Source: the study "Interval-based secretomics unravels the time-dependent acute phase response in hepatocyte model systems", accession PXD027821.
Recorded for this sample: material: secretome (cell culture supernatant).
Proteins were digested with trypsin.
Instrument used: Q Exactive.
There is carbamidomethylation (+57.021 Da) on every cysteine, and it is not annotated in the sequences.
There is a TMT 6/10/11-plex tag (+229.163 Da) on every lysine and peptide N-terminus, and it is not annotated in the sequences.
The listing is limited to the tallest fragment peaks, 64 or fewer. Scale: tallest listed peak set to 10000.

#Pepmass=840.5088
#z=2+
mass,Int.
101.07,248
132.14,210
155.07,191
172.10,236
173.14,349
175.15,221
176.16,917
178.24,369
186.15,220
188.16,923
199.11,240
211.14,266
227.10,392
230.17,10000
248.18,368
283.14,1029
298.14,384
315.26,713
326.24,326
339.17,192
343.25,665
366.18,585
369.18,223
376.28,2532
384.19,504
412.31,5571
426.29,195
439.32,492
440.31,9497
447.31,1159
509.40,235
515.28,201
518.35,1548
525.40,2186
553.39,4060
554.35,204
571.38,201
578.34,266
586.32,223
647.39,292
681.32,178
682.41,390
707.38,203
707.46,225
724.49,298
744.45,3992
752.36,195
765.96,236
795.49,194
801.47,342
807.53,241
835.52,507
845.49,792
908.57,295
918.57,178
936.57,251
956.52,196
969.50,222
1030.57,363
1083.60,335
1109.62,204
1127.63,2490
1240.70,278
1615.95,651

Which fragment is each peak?
| m/z | ion |
|---|---|
| 199.11 | internal-TP |
| 211.14 | internal-LP |
| 227.10 | internal-PE |
| 230.17 | whole tag |
| 283.14 | internal-PGQ |
| 298.14 | internal-PEA |
| 369.18 | internal-PEAA |
| 376.28 | y1 |
| 384.19 | internal-PGQT |
| 412.31 | a2 |
| 440.31 | b2 |
| 447.31 | y2 |
| 518.35 | y3 |
| 525.40 | a3 |
| 553.39 | b3 |
| 647.39 | y4 |
| 707.46 | b5 |
| 744.45 | y5 |
| 807.53 | a6 |
| 835.52 | b6 |
| 845.49 | y6 |
| 908.57 | a7 |
| 918.57 | b7-H2O |
| 936.57 | b7 |
| 956.52 | y7-NH3 |
| 1030.57 | y8 |
| 1109.62 | y9-H2O |
| 1127.63 | y9 |
| 1240.70 | y10 |

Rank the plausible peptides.
PLLPGQTPEAAK
Confidence: firm, 99%

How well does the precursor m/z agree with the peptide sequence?
With a calculated m/z of 840.5085, the error comes to +0.4 ppm.

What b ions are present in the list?
b2, b3, b5, b6 and b7.

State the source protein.
Protein NDRG2 (NDRG2, Q9UN36), residues 14 to 25.